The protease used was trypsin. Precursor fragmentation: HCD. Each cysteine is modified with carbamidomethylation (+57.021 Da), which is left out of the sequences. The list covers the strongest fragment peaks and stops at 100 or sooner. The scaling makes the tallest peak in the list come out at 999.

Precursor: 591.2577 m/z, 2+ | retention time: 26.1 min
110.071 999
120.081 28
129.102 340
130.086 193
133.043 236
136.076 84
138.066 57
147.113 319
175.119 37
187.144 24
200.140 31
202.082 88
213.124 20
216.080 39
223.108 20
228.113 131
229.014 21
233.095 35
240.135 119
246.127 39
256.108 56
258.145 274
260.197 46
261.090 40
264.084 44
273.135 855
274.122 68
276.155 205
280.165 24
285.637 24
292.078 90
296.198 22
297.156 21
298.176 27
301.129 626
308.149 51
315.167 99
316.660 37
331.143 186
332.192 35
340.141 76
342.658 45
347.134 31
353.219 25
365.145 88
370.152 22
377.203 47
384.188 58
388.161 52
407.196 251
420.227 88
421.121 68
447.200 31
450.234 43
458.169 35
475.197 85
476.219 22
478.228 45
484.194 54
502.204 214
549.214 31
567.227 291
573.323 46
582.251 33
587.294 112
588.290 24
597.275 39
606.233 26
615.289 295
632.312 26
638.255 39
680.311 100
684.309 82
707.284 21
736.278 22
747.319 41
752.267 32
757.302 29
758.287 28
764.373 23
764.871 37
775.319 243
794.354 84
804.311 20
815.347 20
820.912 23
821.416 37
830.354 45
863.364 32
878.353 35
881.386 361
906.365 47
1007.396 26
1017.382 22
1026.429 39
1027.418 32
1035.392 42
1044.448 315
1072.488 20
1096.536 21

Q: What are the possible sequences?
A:
1) HYSNLCMEK - 99%

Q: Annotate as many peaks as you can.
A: 110.071 imm(H), 273.135 a2, 301.129 b2, 881.386 y7, 129.102 y1-H2O, 147.113 y1, 1044.448 y8, 615.289 b5, 567.227 y4, 258.145 y2-H2O, 407.196 y3, 775.319 b6, 133.043 imm(C(cam)), 502.204 b4, 276.155 y2, 130.086 y1-NH3, 587.294 a5, 680.311 y5, 315.167 int. SNL, 292.078 int. CM, 365.145 int. YSN, 202.082 int. SN, 475.197 int. SNLC, 136.076 imm(Y), 794.354 y6, 274.122 int. LC, 421.121 int. CME, 484.194 b4-H2O, 388.161 b3, 308.149 b5²⁺, 906.365 b7, 478.228 int. YSNL, 264.084 int. CM-CO, 747.319 a6, 261.090 int. ME, 246.127 int. LC-CO, 597.275 b5-H2O, 1026.429 y8-H2O, 233.095 int. ME-CO, 582.251 p-H2O²⁺, 1027.418 y8-NH3, 347.134 int. YSN-H2O, 549.214 y4-H2O, 757.302 b6-H2O, 758.287 b6-NH3, 370.152 b3-H2O, 297.156 int. SNL-H2O